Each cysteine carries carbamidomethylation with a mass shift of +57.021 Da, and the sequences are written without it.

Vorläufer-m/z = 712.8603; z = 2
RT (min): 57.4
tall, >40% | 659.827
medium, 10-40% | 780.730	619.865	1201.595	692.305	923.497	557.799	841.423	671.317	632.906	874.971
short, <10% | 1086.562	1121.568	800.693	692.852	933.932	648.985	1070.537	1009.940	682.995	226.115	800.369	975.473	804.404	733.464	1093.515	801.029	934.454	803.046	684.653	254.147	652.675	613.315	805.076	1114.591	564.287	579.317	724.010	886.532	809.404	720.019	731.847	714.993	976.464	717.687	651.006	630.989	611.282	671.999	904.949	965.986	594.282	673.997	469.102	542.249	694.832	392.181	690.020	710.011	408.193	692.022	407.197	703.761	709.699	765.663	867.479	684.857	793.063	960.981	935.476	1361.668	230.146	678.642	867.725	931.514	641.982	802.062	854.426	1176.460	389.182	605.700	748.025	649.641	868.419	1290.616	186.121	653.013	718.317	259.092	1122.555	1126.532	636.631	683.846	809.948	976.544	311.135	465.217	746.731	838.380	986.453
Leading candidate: no confident match
Precursor neutral mass: 1423.706 Da

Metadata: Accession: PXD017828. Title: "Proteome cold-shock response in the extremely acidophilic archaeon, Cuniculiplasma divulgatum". The biological material was derived from Cuniculiplasma divulgatum. Experimental condition: strain: S5 (JCM 30642T); material: cells; medium: modified DSMZ medium 88. The peptides result from digestion with trypsin.